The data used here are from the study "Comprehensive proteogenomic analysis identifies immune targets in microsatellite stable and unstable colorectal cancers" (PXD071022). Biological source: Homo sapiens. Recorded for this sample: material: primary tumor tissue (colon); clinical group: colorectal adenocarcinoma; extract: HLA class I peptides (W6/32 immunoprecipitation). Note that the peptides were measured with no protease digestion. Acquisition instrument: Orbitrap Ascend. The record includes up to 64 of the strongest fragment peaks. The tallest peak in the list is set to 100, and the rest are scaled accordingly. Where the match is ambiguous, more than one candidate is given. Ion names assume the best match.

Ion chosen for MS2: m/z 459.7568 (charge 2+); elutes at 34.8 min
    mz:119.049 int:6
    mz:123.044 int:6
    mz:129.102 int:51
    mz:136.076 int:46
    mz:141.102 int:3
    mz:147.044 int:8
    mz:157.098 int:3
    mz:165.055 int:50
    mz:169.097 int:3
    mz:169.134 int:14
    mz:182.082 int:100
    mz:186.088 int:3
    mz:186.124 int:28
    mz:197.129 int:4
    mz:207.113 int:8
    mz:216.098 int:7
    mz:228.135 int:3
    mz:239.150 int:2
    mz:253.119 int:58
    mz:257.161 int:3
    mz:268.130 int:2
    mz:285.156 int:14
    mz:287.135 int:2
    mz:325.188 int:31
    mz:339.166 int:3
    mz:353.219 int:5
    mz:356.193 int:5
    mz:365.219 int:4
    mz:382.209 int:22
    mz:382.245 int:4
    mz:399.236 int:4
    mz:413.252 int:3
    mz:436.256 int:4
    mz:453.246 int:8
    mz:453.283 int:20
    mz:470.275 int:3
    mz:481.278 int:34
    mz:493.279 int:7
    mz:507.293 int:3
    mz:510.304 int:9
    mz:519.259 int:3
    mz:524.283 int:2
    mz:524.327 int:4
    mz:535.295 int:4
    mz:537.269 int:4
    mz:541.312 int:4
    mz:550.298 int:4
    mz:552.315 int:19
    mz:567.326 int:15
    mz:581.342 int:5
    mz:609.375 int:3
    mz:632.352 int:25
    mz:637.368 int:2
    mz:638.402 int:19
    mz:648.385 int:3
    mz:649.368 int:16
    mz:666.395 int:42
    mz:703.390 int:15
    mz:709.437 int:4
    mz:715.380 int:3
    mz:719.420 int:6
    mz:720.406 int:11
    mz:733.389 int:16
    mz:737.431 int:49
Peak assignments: 182.082 y1 +Y, 253.119 y2 +A, 537.269 y5 +QGV, 733.389 y7 +PV, 186.124 b2 +GK, 382.245 b4 +PV, 510.304 b5 +Q, 567.326 b6 +G, 666.395 b7 +V, 737.431 b8 +A, 169.097 b2-NH3, 365.219 b4-NH3, 493.279 b5-NH3, 550.298 b6-NH3, 648.385 b7-H2O, 649.368 b7-NH3, 325.188 b7-NH3^2, 719.420 b8-H2O, 720.406 b8-NH3, 638.402 a7, 709.437 a8, 129.102 internal GV-CO, 157.098 internal GV, 169.134 internal PV-CO, 186.088 internal QG, 197.129 internal PV, 228.135 internal VQ, 285.156 internal VQG, 356.193 internal QGVA, 382.209 internal PVQG, 453.283 internal KPVQ, 481.278 internal PVQGV, 552.315 internal PVQGVA, 136.076 immonium Y
Candidate sequences:
  GKPVQGVAY (99%)
PTMs: none | Theoretical neutral mass: 917.4971 Da | Bonds covered: 6 of 8 | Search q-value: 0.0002 | Measured neutral mass: 917.499 Da